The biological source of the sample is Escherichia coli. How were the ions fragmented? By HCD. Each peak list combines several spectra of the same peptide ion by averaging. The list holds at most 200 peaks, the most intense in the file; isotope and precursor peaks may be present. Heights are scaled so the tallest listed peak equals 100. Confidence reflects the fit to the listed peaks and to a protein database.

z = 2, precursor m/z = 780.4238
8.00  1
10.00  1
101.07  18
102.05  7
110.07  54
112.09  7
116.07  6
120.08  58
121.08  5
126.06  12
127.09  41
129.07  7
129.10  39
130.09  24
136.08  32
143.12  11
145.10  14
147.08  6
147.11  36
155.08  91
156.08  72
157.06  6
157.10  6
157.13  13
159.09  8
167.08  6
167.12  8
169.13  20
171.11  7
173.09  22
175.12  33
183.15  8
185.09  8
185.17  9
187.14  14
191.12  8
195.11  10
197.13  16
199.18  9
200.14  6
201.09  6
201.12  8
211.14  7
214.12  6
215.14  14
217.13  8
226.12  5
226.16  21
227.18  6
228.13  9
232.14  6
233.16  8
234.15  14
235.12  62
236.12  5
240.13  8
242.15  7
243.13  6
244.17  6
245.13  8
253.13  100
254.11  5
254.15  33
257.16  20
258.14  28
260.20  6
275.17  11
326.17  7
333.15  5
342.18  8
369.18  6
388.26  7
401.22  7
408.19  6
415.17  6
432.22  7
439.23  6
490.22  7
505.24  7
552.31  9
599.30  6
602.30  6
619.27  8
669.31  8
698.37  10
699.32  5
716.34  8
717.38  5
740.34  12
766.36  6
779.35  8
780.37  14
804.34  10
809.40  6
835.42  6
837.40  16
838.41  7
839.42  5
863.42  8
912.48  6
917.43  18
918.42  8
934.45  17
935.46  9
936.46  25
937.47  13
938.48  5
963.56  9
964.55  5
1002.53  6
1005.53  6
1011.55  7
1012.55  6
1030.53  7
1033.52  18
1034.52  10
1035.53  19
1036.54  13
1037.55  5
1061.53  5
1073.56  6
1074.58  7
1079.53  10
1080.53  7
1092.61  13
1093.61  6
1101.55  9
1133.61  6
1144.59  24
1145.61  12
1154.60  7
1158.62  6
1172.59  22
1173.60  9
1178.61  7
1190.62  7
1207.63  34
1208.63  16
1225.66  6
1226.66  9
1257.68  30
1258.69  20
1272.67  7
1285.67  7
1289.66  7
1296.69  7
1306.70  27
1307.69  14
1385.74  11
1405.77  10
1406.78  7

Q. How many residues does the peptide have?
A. Peptide length = 15 residues.

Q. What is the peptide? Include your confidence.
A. GPVVDENALIAALQK + a sodium ion in place of a proton (+21.982 Da) (site open)
Confidence: confident, 98%
Alternatives: none in contention

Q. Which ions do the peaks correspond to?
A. 101.07 = immonium Q, 102.05 = immonium E, 127.09 = a2, 129.10 = y1-H2O, 130.09 = y1-NH3, 147.11 = y1, 155.08 = b2, 226.16 = a3, 254.15 = b3, 257.16 = y2-H2O, 258.14 = y2-NH3, 275.17 = y2, 388.26 = y3, 490.22 = b5, 619.27 = b6, 804.34 = b8, 917.43 = b9, 1002.53 = a10, 1030.53 = b10, 1073.56 = a11, 1074.58 = a11 M+1, 1101.55 = b11, 1144.59 = a12, 1145.61 = a12 M+1, 1154.60 = b12-H2O, 1172.59 = b12, 1173.60 = b12 M+1, 1190.62 = y11-NH3, 1207.63 = y11, 1208.63 = y11 M+1, 1257.68 = a13, 1258.69 = a13 M+1, 1285.67 = b13, 1289.66 = y12-NH3, 1306.70 = y12, 1307.69 = y12 M+1, 1405.77 = y13, 1406.78 = y13 M+1

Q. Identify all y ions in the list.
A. y1, y2, y3, y11, y12 and y13.

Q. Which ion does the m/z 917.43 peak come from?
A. m/z 917.43 is identified as b9, representing the first 9 residues (GPVVDENAL), charge 1+.

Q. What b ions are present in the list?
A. b2, b3, b5, b6, b8, b9, b10, b11, b12 and b13.

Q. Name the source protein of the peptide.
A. Glyoxylate/hydroxypyruvate reductase B (ghrB, P37666), residues 238 to 252.